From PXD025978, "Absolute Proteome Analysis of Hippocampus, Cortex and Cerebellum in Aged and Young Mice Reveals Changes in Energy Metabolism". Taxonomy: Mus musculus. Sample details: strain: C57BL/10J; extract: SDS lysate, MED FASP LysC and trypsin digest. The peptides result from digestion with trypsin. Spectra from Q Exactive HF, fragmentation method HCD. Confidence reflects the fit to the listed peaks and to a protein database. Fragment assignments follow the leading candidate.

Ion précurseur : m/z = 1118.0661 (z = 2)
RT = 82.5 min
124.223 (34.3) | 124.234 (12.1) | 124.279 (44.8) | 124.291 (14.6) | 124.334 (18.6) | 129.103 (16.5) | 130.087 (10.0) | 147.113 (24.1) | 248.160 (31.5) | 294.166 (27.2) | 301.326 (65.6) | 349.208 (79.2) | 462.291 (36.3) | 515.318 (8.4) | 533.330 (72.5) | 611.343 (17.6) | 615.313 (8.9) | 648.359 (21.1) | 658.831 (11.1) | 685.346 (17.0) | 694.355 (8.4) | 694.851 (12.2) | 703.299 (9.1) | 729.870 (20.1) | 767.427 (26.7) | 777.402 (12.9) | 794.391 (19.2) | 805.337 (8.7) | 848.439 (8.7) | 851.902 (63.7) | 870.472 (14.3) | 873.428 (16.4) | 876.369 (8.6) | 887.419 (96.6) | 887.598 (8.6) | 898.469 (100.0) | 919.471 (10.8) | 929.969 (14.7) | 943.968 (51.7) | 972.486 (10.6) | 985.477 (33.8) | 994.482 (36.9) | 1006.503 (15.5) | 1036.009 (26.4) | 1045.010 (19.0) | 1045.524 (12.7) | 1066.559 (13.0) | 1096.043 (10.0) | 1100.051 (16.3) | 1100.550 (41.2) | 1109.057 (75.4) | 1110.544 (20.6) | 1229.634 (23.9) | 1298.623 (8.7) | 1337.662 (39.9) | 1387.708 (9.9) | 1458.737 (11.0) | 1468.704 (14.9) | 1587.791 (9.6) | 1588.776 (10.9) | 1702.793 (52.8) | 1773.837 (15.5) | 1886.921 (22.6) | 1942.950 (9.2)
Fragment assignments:
147.113 → y1
248.160 → y2
349.208 → y3
462.291 → y4
533.330 → y5
648.359 → y6
777.402 → y7
848.439 → y8
919.471 → y9
1006.503 → y10
1337.662 → y13
1468.704 → y14
294.166 → b2
611.343 → b5
767.427 → b7
898.469 → b8
1066.559 → b10
1229.634 → b11
615.313 → b11^2
658.831 → b12^2
1387.708 → b13
694.355 → b13^2
1458.737 → b14
729.870 → b14^2
1587.791 → b15
794.391 → b15^2
1702.793 → b16
851.902 → b16^2
1773.837 → b17
887.419 → b17^2
1886.921 → b18
943.968 → b18^2
994.482 → b19^2
1045.010 → b20^2
129.103 → y1-H2O
130.087 → y1-NH3
515.318 → y5-H2O
1298.623 → b12-H2O
685.346 → b13-H2O^2
985.477 → b19-H2O^2
1036.009 → b20-H2O^2
870.472 → a8
1109.057 → prec-H2O^2
694.851 → b13^2 isotope
Ranking:
1. HRGFLGVMPAYSAAEDALTTK - 0.99
Theoretical neutral mass: 2234.1154 Da
Error: +1.0 ppm
Share of listed intensity explained: 76%
Bond coverage: 15 of 20
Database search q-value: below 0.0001
From protein: Ketimine reductase mu-crystallin (Crym, O54983)
Measured neutral mass: 2234.118 Da